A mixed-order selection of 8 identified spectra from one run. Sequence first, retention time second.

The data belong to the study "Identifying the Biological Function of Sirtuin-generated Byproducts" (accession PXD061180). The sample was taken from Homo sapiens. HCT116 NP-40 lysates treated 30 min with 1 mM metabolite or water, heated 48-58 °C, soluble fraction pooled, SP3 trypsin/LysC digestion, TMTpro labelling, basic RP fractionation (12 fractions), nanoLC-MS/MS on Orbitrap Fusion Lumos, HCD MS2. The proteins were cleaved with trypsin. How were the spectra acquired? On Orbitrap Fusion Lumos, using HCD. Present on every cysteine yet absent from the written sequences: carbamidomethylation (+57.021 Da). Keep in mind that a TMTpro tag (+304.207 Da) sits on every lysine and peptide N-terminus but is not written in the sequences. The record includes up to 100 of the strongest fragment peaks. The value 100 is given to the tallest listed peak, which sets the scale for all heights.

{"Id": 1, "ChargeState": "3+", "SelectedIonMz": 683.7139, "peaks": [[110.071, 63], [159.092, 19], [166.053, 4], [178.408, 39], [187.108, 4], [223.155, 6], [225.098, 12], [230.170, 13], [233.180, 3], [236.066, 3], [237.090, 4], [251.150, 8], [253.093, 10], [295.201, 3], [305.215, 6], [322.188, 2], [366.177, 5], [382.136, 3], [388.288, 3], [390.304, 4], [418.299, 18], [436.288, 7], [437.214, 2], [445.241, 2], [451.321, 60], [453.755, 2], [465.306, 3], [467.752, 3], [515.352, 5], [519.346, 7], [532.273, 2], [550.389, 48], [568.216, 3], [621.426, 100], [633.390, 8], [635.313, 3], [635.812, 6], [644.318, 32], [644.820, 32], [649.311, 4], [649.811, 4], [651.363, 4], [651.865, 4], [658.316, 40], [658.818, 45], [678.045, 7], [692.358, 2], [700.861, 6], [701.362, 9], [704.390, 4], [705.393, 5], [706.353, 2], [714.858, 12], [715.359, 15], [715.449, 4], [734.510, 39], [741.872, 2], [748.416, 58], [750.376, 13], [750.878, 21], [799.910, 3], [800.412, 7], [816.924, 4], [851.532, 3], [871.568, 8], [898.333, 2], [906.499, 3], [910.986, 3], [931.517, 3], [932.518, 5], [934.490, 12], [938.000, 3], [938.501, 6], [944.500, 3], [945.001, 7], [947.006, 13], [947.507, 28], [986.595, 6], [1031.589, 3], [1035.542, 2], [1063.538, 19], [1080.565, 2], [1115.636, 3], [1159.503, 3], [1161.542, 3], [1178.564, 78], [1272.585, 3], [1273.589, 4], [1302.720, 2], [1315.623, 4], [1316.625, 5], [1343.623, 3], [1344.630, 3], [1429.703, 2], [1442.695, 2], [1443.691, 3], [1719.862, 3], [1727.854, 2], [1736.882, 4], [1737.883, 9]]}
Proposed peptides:
  LTNDWEDHLAVK - confident, 99%
Fragment annotation:
- y1 +K, 451.321
- y2 +V, 550.389
- y3 +A, 621.426
- y4 +L, 734.510
- y5 +H, 871.568
- y5^2, 436.288
- y6 +D, 986.595
- y7 +E, 1115.636
- y8^2 +W, 651.363
- b1 +L, 418.299
- b2 +T, 519.346
- b3 +N, 633.390
- b4 +D, 748.416
- b5 +W, 934.490
- b6 +E, 1063.538
- b7 +D, 1178.564
- b8 +H, 1315.623
- b8^2, 658.316
- b9^2 +L, 714.858
- b10^2 +A, 750.376
- b11^2 +V, 799.910
- b7-NH3, 1161.542
- b8-H2O^2, 649.311
- a1, 390.304
- a5, 906.499
- a6, 1035.542
- p-NH3^3, 678.045
- internal-HL-CO, 223.155
- internal-DH-CO, 225.098
- internal-HL, 251.150
- internal-DH, 253.093
- internal-HLA, 322.188
- internal-DHL, 366.177
- internal-EDH, 382.136
- internal-DHLA, 437.214
- internal-WEDH, 568.216
- immonium H, 110.071
- immonium W, 159.092
- cleaved tag, 305.215
- b8-H2O^2+i, 649.811
- y8^2+i, 651.865
- b8^2+i, 658.818
- b9^2+i, 715.359
- b10^2+i, 750.878
- b8+i, 1316.625
Retention time: 52.2 min

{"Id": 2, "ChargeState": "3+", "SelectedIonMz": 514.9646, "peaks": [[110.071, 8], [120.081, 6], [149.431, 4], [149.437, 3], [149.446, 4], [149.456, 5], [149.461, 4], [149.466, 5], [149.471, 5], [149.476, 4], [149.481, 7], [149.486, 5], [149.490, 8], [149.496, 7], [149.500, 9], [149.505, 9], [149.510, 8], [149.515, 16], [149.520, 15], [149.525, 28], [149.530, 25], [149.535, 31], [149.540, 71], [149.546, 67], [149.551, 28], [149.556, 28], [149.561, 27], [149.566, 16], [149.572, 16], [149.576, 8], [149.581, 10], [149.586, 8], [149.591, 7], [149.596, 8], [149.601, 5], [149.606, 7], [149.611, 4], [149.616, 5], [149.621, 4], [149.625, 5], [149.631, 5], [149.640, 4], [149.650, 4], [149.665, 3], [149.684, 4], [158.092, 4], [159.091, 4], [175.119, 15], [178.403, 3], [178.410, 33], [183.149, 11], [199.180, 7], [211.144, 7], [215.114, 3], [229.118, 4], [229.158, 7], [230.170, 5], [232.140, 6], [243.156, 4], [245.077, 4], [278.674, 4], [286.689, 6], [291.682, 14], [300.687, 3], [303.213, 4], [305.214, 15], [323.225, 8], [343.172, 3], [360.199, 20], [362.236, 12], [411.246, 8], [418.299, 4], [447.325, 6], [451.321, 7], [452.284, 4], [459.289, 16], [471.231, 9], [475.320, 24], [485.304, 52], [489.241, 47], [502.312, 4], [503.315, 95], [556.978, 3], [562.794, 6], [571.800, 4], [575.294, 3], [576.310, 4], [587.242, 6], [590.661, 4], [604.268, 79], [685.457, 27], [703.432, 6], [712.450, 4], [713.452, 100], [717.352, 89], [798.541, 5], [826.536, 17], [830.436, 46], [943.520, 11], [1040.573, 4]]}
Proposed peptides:
  PTPLILDEQGR - confident, 99%
Fragment annotation:
- y1 +R, 175.119
- y2 +G, 232.140
- y3 +Q, 360.199
- y4 +E, 489.241
- y5 +D, 604.268
- y6 +L, 717.352
- y7 +I, 830.436
- y8 +L, 943.520
- y9 +P, 1040.573
- b2 +PT, 503.315
- b4 +PL, 713.452
- b5 +I, 826.536
- y1-NH3, 158.092
- y2-NH3, 215.114
- y3-NH3, 343.172
- y4-H2O, 471.231
- y5-NH3, 587.242
- b2-H2O, 485.304
- a2, 475.320
- a4, 685.457
- a5, 798.541
- internal-PL-CO, 183.149
- internal-PL, 211.144
- internal-LD, 229.118
- internal-DE, 245.077
- cleaved tag, 305.214
Retention time: 42.5 min

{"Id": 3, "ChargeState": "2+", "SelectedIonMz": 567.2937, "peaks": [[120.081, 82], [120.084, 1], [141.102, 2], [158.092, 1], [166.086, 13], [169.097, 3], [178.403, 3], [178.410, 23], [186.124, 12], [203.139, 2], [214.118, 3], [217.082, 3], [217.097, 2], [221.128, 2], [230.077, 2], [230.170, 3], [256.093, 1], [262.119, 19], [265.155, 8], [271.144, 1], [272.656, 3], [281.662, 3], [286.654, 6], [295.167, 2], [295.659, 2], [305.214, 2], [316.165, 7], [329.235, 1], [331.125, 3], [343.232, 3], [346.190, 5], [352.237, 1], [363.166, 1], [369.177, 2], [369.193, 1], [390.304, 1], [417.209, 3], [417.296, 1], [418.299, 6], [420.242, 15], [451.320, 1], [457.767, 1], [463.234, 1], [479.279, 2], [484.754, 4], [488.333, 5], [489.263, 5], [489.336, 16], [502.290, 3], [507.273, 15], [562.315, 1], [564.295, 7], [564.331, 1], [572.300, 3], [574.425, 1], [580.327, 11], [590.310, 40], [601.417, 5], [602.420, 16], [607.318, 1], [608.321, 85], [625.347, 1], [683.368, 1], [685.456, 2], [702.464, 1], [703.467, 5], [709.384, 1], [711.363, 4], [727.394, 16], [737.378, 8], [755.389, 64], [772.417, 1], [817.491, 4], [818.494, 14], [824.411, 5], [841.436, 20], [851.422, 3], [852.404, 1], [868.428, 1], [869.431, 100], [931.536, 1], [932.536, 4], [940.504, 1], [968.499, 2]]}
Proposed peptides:
  DSTFNVF - confident, 99%
Fragment annotation:
- y1 +F, 166.086
- y2 +V, 265.155
- b1 +D, 420.242
- b2 +S, 507.273
- b3 +T, 608.321
- b4 +F, 755.389
- b5 +N, 869.431
- b6 +V, 968.499
- b2-H2O, 489.263
- b3-H2O, 590.310
- b4-H2O, 737.378
- b5-H2O, 851.422
- b5-NH3, 852.404
- a2, 479.279
- a3, 580.327
- a4, 727.394
- a5, 841.436
- a6, 940.504
- internal-NV-CO, 186.124
- internal-NV, 214.118
- internal-FN, 262.119
- internal-TFN, 363.166
- immonium F, 120.081
- cleaved tag, 305.214
Retention time: 60.3 min

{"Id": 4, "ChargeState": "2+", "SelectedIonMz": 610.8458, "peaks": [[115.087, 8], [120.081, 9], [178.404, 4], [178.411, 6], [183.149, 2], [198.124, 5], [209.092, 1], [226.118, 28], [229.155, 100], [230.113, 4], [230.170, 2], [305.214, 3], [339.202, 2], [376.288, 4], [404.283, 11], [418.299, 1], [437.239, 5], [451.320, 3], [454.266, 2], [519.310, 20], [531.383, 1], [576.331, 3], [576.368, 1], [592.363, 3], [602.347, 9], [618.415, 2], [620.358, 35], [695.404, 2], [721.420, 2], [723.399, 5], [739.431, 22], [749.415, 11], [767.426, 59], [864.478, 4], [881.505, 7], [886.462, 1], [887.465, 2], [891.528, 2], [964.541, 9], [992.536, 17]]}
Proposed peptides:
  VDTFPQPL - confident, 99%
Fragment annotation:
- y2 +PL, 229.155
- y4 +PQ, 454.266
- b1 +V, 404.283
- b2 +D, 519.310
- b3 +T, 620.358
- b4 +F, 767.426
- b5 +P, 864.478
- b6 +Q, 992.536
- y3-H2O, 339.202
- y4-NH3, 437.239
- b3-H2O, 602.347
- b4-H2O, 749.415
- a1, 376.288
- a3, 592.363
- a4, 739.431
- a6, 964.541
- internal-PQ-CO, 198.124
- internal-PQ, 226.118
- immonium F, 120.081
- cleaved tag, 305.214
Retention time: 64.2 min

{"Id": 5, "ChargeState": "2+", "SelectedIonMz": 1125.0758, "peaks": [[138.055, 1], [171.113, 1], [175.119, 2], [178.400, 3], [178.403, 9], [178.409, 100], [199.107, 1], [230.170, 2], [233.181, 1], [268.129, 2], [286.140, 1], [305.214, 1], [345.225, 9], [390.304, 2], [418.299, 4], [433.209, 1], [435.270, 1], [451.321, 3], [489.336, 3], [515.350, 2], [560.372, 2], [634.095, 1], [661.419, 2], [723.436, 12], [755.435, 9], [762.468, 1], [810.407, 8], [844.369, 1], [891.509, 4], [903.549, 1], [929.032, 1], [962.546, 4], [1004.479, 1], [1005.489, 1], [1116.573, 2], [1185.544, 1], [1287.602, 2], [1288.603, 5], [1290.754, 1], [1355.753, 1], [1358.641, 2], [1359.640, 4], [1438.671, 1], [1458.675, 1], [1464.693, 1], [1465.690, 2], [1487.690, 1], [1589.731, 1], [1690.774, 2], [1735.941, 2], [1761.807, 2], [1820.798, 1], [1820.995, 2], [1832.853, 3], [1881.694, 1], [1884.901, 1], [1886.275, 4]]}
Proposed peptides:
  LAATTEAPGEYFFSDGIR - confident, 99%
Fragment annotation:
- y1 +R, 175.119
- y3 +GI, 345.225
- y8, 1004.479
- y11 +PGE, 1287.602
- y12 +A, 1358.641
- y13 +E, 1487.690
- b1 +L, 418.299
- b2 +A, 489.336
- b3 +A, 560.372
- b4 +T, 661.419
- b5 +T, 762.468
- b6 +E, 891.509
- b7 +A, 962.546
- a1, 390.304
- cleaved tag, 305.214
- y8+i, 1005.489
Retention time: 78.7 min

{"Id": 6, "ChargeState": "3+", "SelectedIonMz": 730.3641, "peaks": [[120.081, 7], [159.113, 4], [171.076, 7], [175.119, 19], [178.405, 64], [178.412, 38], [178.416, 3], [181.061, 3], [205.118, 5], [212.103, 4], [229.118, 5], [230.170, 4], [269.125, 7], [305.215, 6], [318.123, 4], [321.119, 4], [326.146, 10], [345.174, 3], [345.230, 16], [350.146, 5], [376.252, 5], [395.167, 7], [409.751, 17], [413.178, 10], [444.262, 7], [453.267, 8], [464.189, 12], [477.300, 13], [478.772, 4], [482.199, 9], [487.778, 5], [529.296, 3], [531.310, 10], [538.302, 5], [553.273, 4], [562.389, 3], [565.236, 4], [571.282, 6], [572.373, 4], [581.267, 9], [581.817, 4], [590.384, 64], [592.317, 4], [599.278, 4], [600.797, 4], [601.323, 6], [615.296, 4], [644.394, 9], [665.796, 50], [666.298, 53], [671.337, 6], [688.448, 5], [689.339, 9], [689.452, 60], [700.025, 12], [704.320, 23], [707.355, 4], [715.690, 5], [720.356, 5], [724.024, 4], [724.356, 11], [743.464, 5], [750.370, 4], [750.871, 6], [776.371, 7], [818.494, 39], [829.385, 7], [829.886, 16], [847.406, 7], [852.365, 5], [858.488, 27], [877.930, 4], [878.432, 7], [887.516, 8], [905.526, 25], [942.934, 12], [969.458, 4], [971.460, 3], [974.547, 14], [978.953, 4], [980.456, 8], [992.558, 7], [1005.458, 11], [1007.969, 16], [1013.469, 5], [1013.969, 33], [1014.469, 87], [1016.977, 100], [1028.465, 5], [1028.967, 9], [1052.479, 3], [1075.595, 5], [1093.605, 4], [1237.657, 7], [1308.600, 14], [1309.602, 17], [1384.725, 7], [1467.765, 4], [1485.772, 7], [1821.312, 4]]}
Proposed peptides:
  ATLVESSTSGFTPGGGGSSVS - fairly confident, 90%
Fragment annotation:
- y2 +VS, 205.118
- y9, 704.320
- b1 +A, 376.252
- b2 +T, 477.300
- b3 +L, 590.384
- b4 +V, 689.452
- b5 +E, 818.494
- b6 +S, 905.526
- b7 +S, 992.558
- b8 +T, 1093.605
- b10 +SG, 1237.657
- b11 +F, 1384.725
- b12 +T, 1485.772
- b3-H2O, 572.373
- b6-H2O, 887.516
- b7-H2O, 974.547
- b8-H2O, 1075.595
- b12-H2O, 1467.765
- a3, 562.389
- internal-PGG, 212.103
- internal-PGGG, 269.125
- internal-PGGGG, 326.146
- internal-PGGGGS, 413.178
- immonium F, 120.081
- cleaved tag, 305.215
Retention time: 45.9 min

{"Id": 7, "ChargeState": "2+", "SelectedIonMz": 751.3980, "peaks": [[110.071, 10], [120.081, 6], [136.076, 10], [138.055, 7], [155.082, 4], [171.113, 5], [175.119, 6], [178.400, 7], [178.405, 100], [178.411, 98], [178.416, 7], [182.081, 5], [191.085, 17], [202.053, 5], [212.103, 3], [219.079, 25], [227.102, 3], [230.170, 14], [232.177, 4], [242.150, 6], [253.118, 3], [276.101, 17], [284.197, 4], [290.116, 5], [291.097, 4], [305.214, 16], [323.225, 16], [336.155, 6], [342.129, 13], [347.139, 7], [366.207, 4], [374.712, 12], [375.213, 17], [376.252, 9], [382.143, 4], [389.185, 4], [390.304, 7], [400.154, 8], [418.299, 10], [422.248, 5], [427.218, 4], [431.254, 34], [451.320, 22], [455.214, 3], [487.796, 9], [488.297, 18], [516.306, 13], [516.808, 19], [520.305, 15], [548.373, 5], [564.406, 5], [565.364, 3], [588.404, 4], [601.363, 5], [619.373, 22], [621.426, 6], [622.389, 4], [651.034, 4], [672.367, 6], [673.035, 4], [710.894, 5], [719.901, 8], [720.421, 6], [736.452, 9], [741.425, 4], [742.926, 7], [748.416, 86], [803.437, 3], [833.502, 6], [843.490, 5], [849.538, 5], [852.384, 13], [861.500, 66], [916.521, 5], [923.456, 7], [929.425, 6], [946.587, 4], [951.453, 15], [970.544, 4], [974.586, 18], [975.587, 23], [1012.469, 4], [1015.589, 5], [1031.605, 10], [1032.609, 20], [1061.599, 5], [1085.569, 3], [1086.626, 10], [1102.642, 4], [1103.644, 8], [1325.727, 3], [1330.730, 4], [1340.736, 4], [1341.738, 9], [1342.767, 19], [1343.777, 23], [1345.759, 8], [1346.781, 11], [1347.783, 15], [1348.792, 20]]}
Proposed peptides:
  AGSVELLGAM[Oxidation]AY - confident, 99%
Fragment annotation:
- y1 +Y, 182.081
- y2 +A, 253.118
- y3 +M[Oxidation], 400.154
- b1 +A, 376.252
- b3 +GS, 520.305
- b4 +V, 619.373
- b5 +E, 748.416
- b6 +L, 861.500
- b7 +L, 974.586
- b8 +G, 1031.605
- b9 +A, 1102.642
- y3-CH4SO, 336.155
- y3-H2O, 382.143
- b4-H2O, 601.363
- b6-H2O, 843.490
- a5, 720.421
- a6, 833.502
- a7, 946.587
- internal-LGA, 242.150
- internal-GAM[Oxidation], 276.101
- internal-LLG, 284.197
- internal-AM[Oxidation]A, 290.116
- internal-GAM[Oxidation]A, 347.139
- internal-LGAM[Oxidation], 389.185
- immonium Y, 136.076
- cleaved tag, 305.214
Retention time: 58.9 min

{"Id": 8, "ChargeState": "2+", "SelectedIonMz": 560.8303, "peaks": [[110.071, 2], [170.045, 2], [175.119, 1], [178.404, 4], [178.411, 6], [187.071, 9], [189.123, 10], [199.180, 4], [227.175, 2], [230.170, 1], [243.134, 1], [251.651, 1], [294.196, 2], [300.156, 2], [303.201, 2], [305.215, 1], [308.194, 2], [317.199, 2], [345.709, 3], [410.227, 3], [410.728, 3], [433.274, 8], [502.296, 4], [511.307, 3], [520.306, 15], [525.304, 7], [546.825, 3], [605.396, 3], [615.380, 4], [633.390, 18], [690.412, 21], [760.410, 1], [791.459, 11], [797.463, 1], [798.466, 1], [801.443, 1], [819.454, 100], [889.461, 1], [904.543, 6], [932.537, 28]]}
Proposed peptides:
  QSLGELIG - confident, 99%
Fragment annotation:
- y2 +IG, 189.123
- b1 +Q, 433.274
- b2 +S, 520.306
- b3 +L, 633.390
- b4 +G, 690.412
- b5 +E, 819.454
- b6 +L, 932.537
- b2-H2O, 502.296
- b3-H2O, 615.380
- b5-H2O, 801.443
- a3, 605.396
- a5, 791.459
- a6, 904.543
- internal-GE, 187.071
- internal-LI-CO, 199.180
- internal-LI, 227.175
- internal-EL, 243.134
- internal-LGE, 300.156
- cleaved tag, 305.215
Retention time: 53.4 min